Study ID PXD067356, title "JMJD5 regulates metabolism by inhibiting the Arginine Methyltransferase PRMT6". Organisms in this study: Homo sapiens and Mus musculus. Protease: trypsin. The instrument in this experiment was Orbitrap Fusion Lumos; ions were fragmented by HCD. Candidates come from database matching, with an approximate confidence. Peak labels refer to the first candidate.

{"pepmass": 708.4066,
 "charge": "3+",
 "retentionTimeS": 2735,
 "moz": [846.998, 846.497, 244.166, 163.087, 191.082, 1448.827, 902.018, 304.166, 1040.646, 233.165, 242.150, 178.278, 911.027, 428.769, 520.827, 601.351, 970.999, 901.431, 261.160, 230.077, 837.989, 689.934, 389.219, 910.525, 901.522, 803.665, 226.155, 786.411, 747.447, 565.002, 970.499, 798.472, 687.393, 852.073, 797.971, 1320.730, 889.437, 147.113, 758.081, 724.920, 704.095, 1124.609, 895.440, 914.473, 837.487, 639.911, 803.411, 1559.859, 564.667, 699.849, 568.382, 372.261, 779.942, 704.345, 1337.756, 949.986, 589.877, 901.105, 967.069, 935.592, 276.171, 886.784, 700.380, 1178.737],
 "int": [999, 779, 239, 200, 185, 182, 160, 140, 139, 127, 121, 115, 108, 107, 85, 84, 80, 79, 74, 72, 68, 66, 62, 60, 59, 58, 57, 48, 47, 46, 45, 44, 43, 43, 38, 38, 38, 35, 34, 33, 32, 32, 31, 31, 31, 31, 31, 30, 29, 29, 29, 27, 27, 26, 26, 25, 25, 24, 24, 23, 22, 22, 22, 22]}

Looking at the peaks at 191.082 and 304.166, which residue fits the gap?
Observed 113.084, residue mass 113.084, matched to leucine or isoleucine (L/I).

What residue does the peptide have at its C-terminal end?
K, that is, lysine.

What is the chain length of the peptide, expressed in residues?
It has 18 residues.

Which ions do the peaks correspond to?
846.998 is y15^2+ iso1; 846.497 is y15^2+; 244.166 is y2; 163.087 is a1; 191.082 is b1; 902.018 is y16-17^2+; 304.166 is b2; 911.027 is y16^2+ iso1; 837.989 is y15-17^2+; 689.934 is y12^2+; 910.525 is y16^2+; 901.522 is y16-18^2+; 226.155 is y2-18; 747.447 is y13^2+; 565.002 is y15^3+ iso1; 798.472 is y14^2+ iso1; 797.971 is y14^2+; 147.113 is y1; 837.487 is y15-18^2+; 564.667 is y15^3+; 568.382 is y5; 372.261 is y3; 589.877 is y10^2+; 967.069 is y17^2+; 276.171 is a2; 1178.737 is y10

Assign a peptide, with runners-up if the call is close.
  [Carbamyl]-FIQPTDTVMIRPLPVKPK | 85%